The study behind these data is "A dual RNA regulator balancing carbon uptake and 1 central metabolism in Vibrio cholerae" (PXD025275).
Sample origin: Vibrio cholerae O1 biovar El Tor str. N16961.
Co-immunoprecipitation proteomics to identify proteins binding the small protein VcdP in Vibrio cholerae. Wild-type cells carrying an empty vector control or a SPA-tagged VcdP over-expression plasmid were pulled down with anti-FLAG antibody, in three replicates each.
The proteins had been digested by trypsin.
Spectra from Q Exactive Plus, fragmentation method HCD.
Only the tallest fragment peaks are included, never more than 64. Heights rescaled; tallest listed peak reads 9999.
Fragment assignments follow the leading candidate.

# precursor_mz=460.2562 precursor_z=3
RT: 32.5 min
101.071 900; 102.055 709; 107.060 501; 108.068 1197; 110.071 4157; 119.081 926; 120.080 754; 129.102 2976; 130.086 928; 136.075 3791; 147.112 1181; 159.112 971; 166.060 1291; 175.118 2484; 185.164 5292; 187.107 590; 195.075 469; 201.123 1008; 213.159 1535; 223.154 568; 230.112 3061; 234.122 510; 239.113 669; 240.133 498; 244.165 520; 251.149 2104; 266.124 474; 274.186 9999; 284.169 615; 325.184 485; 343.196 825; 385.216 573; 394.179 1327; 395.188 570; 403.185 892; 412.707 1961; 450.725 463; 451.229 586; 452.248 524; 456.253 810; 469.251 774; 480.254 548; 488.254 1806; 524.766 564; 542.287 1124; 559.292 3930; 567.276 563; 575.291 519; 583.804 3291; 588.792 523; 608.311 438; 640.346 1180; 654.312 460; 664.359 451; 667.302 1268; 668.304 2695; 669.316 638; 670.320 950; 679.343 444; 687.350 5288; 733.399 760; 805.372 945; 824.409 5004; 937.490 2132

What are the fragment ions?
a2: 185.164
y6: 687.350
y7: 824.409
imm H: 110.071
y5: 559.292
y10^2: 583.804
TQ internal: 230.112
y1: 175.118
y8: 937.490
LH internal: 251.149
y7^2: 412.707
y4: 488.254
b2: 213.159
HQAG internal: 394.179
y11^2: 640.346
y6-17: 670.320
imm Q: 101.071
LTQ internal: 343.196
y8^2: 469.251
LH-28 internal: 223.154
y9-17^2: 524.766
TQLH internal: 480.254
y10-17^2: 575.291
LTQ-18 internal: 325.184
HQ internal: 266.124

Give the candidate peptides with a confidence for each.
{"VLTQLHQAGQQR": "99%"}